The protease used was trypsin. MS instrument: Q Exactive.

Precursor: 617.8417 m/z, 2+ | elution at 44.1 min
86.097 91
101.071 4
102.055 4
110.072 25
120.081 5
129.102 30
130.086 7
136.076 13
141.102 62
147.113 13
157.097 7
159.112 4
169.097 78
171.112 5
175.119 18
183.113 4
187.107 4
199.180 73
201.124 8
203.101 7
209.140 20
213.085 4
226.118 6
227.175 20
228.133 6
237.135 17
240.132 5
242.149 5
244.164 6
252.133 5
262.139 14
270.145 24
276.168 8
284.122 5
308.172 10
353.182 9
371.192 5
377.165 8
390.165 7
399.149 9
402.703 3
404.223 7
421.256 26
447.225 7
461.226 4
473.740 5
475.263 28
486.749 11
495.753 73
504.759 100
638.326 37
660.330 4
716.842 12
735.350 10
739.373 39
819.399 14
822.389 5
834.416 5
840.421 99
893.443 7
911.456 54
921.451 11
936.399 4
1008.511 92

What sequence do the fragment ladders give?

The precursor at m/z 617.8417 with charge 2+ has a neutral mass of 1233.669 Da.

y ladder from the C-terminus, baseline water + proton = 19.018:
y1 175.119: +156.101 = R
y2 276.168: +101.049 = T
y3 404.223: +128.055 = Q
y4 475.263: +71.040 = A
y5 638.326: +163.063 = Y
y6 739.373: +101.047 = T
y7 840.421: +101.048 = T
y8 911.456: +71.035 = A
y9 1008.511: +97.055 = P
Gap between the last y ion and the whole peptide (MH+): 226.17 = a mass that would fit L/I + L/I

These singly charged ions give only part of the sequence: (226.17 Da)PATTYAQTR.

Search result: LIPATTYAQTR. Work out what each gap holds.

- LI: calculated 226.168, observed 226.17
Calculated mass 1233.672 Da; observed 1233.669 Da.

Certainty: 0.99
What each peak is:
| m/z | ion |
|---|---|
| 504.759 | y9++ |
| 840.421 | y7 |
| 1008.511 | y9 |
| 86.097 | imm(L/I) |
| 169.097 | int(PA) |
| 199.180 | a2 |
| 495.753 | y9-H2O++ |
| 141.102 | int(PA-CO) |
| 911.456 | y8 |
| 739.373 | y6 |
| 638.326 | y5 |
| 475.263 | y4 |
| 270.145 | int(PAT) |
| 227.175 | b2 |
| 175.119 | y1 |
| 136.076 | imm(Y) |
| 276.168 | y2 |
| 447.225 | y8-H2O++ |
| 203.101 | int(TT) |
| 404.223 | y3 |
| 893.443 | y8-H2O |
| 371.192 | int(PATT) |
| 252.133 | int(PAT-H2O) |
| 101.071 | imm(Q) |